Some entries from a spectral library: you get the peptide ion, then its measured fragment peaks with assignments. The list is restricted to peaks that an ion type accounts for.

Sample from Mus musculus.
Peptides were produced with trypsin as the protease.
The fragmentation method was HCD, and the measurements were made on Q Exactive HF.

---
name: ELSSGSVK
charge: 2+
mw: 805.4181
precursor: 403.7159
mz: [102.055, 129.102, 130.086, 147.077, 147.113, 157.061, 175.071, 201.123, 214.083, 215.139, 225.123, 228.170, 232.093, 243.134, 246.181, 273.648, 282.653, 312.154, 319.124, 333.213, 390.236, 459.257, 477.267, 546.288, 564.298, 677.378]
int: [7, 15, 15, 10, 28, 5, 8, 2, 4, 51, 18, 2, 4, 4, 13, 9, 6, 9, 7, 7, 37, 5, 43, 10, 100, 4]
ann: ["a1", "y1-H2O", "y1-NH3", "internal SS-CO", "y1", "internal SS-H2O", "internal SS", "internal LS", "internal SSG-H2O", "a2", "b2-H2O", "y2-H2O", "internal SSG", "b2", "y2", "y6-H2O²⁺", "y6²⁺", "b3-H2O", "internal SSGS", "y3", "y4", "y5-H2O", "y5", "y6-H2O", "y6", "y7"]
Confidence: 0.99

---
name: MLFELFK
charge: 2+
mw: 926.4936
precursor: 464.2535
mz: [104.053, 120.081, 129.102, 130.087, 147.113, 217.136, 233.165, 245.132, 261.161, 277.118, 294.180, 390.203, 407.265, 536.308, 683.377, 796.457]
int: [53, 26, 15, 8, 29, 100, 15, 13, 12, 29, 35, 28, 25, 18, 68, 26]
ann: ["imm. M", "imm. F", "y1-H2O", "y1-NH3", "y1", "a2", "internal LF-CO", "b2", "internal LF", "internal FE", "y2", "internal LFE", "y3", "y4", "y5", "y6"]
Confidence: 0.99

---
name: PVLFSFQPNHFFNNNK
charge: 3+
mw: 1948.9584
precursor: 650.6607
mz: [101.071, 110.072, 120.081, 129.102, 130.087, 147.113, 169.133, 185.165, 197.128, 207.113, 213.160, 235.108, 244.130, 261.158, 276.134, 310.213, 348.193, 363.166, 489.242, 566.271, 621.790, 636.312, 747.356, 783.375, 820.882, 821.383, 836.394, 877.422, 920.433, 1114.515, 1131.534, 1242.562]
int: [16, 16, 50, 33, 13, 24, 100, 7, 72, 9, 7, 14, 5, 18, 7, 19, 6, 5, 6, 8, 6, 12, 8, 11, 7, 7, 7, 8, 7, 10, 36, 5]
ann: ["imm. Q", "imm. H", "imm. F", "y1-H2O", "y1-NH3", "y1", "a2", "internal VL-CO", "b2", "internal FS-CO", "internal VL", "internal FS", "y2-NH3", "y2", "internal FQ", "b3", "internal LFS", "internal SFQ", "y4", "y9²⁺", "y10-NH3²⁺", "y5", "y12²⁺", "y6", "y13²⁺", "y13²⁺ isotope", "b14-H2O²⁺", "y14²⁺", "y7", "y9-NH3", "y9", "y10-NH3"]
Confidence: 0.99

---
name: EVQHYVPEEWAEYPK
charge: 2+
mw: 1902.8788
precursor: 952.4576
mz: [101.071, 110.072, 129.102, 130.086, 136.076, 147.113, 159.091, 201.123, 226.155, 229.118, 244.165, 356.146, 357.178, 400.198, 407.230, 466.241, 476.225, 494.237, 607.312, 613.266, 629.303, 639.285, 657.298, 738.358, 742.301, 756.367, 774.365, 829.389, 943.444, 943.954, 1111.514, 1148.525, 1247.589, 1410.652, 1497.674, 1547.715]
int: [32, 29, 24, 15, 18, 34, 16, 27, 14, 14, 87, 11, 19, 12, 27, 22, 17, 40, 10, 9, 22, 19, 61, 25, 17, 72, 17, 10, 16, 36, 18, 100, 40, 32, 9, 11]
ann: ["imm. Q", "imm. H", "y1-H2O", "y1-NH3", "imm. Y", "y1", "imm. W", "a2", "y2-H2O", "b2", "y2", "internal PEE", "b3", "internal HYV", "y3", "a4", "b4-H2O", "b4", "y5", "internal PEEWA", "a5", "b5-H2O", "b5", "b6-H2O", "internal PEEWAE", "b6", "y12²⁺", "y13-H2O²⁺", "p-H2O²⁺", "p-H2O²⁺ isotope", "b9", "y9", "y10", "y11", "b12", "y12"]
Confidence: 0.90

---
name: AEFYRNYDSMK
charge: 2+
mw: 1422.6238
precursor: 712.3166
mz: [102.055, 104.053, 120.081, 129.102, 130.086, 136.076, 147.113, 173.092, 191.085, 201.087, 219.079, 278.153, 348.155, 365.185, 480.212, 530.228, 573.743, 603.767, 612.278, 667.320, 676.798, 703.311, 781.358, 896.399, 913.416, 916.430, 944.427, 1059.452, 1076.479, 1128.477, 1146.484, 1206.515, 1223.548, 1249.532, 1277.524]
int: [9, 38, 28, 55, 55, 10, 91, 30, 7, 39, 5, 31, 9, 56, 10, 5, 4, 6, 29, 9, 8, 19, 7, 5, 4, 6, 7, 100, 10, 14, 53, 6, 15, 32, 30]
ann: ["imm. E", "imm. M", "imm. F", "y1-H2O", "y1-NH3", "imm. Y", "y1", "a2", "internal SM-CO", "b2", "internal SM", "y2", "b3", "y3", "y4", "b8²⁺", "b9²⁺", "y9-NH3²⁺", "y9²⁺", "b5", "y10²⁺", "p-H2O²⁺", "b6", "y7-NH3", "y7", "a7", "b7", "b8", "y8", "b9-H2O", "b9", "y9-NH3", "y9", "a10", "b10"]
Confidence: 0.99

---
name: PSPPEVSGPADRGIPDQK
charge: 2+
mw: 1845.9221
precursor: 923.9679
mz: [129.102, 147.113, 157.097, 167.082, 185.092, 257.161, 258.143, 264.134, 275.171, 324.155, 341.145, 423.224, 487.251, 508.237, 510.253, 607.308, 783.397, 786.885, 813.461, 822.919, 823.417, 831.925, 850.917, 851.411, 866.434, 875.436, 875.942, 914.955, 915.465, 1034.474, 1096.559, 1153.591, 1240.632, 1332.686, 1339.694, 1360.691, 1468.735, 1565.795, 1572.765]
int: [1, 1, 2, 5, 4, 3, 5, 3, 9, 4, 1, 5, 15, 1, 2, 3, 7, 2, 4, 7, 9, 100, 1, 2, 2, 6, 8, 3, 5, 1, 3, 5, 10, 2, 3, 5, 1, 6, 4]
ann: ["y1-H2O", "y1", "a2", "b2-H2O", "b2", "y2-H2O", "y2-NH3", "b3-H2O", "y2", "internal PPE", "internal PDQ", "internal PPEV", "y4", "b5", "internal PPEVS", "b6", "y15²⁺", "b16²⁺", "y7", "y16-H2O²⁺", "y16-NH3²⁺", "y16²⁺", "b17²⁺", "b17²⁺ isotope", "y17-H2O²⁺", "y17²⁺", "y17²⁺ isotope", "p-H2O²⁺", "p-NH3²⁺", "b11", "y10", "y11", "y12", "a14", "y13", "b14", "y14", "y15", "b16"]
Confidence: 0.99